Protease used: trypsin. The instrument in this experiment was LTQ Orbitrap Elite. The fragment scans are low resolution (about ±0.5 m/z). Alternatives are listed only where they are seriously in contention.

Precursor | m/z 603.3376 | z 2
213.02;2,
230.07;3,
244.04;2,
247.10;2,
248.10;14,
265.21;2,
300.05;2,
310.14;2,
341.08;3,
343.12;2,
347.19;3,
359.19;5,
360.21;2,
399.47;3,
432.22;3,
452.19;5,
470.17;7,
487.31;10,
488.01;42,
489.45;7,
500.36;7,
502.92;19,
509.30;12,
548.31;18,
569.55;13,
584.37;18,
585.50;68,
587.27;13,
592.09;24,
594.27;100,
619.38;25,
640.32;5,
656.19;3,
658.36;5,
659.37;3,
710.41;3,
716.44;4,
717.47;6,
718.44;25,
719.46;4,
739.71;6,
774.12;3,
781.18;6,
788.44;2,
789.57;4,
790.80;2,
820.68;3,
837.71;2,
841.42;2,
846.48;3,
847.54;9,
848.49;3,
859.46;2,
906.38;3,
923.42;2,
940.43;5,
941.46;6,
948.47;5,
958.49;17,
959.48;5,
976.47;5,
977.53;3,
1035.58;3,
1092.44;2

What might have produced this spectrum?
LGSTEVASNVPK(+4) (prob. 0.99)

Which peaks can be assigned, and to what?
248.10 → y2
347.19 → y3
359.19 → b4
470.17 → b5-H2O
509.30 → y10-H2O++
548.31 → y5
587.27 → b6
594.27 → p-H2O++
619.38 → y6
640.32 → b7-H2O
658.36 → b7
659.37 → b7 iso1
718.44 → y7
719.46 → y7 iso1
841.42 → b9-H2O
847.54 → y8
848.49 → y8 iso1
859.46 → b9
940.43 → b10-H2O
941.46 → b10-NH3
948.47 → y9
958.49 → b10
959.48 → b10 iso1
1035.58 → y10